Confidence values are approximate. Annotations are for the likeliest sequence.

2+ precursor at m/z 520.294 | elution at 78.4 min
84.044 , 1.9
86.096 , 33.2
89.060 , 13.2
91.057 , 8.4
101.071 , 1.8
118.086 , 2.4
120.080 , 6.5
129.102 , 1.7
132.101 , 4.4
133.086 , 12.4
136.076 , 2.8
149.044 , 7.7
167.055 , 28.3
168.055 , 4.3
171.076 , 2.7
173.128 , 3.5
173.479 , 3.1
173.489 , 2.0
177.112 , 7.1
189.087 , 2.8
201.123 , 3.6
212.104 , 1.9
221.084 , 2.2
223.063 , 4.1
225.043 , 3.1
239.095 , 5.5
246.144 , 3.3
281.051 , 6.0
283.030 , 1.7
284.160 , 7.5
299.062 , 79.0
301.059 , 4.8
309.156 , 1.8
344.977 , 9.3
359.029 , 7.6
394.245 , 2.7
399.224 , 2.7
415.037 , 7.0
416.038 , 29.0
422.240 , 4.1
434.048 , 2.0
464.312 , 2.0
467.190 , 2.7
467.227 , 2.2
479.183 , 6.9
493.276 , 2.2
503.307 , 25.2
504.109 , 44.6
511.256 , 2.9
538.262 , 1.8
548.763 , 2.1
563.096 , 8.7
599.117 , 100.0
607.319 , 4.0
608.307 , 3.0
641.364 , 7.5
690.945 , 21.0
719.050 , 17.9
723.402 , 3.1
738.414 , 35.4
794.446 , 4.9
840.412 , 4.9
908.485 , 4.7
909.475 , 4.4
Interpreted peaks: 132.101 y1 | 246.144 y2 | 641.364 y7 | 738.414 y8 | 189.087 b2 | 399.224 b4 | 723.402 b8 | 794.446 b9 | 908.485 b10 | 171.076 b2-18 | 284.160 b3-18 | 86.096 Imm-L/I
Leading candidate: STLPPGGLANL 0.99
PTMs: none; Molecular formula: C46H78N12O15; Calculated mass: 1038.5710 Da; Intensity explained: 17%; Protein's organism: Homo sapiens

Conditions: Organism(s): Homo sapiens. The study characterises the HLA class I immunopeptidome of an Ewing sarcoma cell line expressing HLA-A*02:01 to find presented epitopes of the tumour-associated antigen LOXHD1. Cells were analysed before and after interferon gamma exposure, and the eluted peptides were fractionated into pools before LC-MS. Conditions of this sample: run type: fraction series; strain: SK-N-MC expressing HLA-A*02:01; material: cells; health: Ewing sarcoma; treatment: untreated; extract: HLA class I peptides (bb7.2 immunoprecipitation); fraction: 3. A protease was not used on the sample before the peptides were measured. Instrument used: Orbitrap Fusion.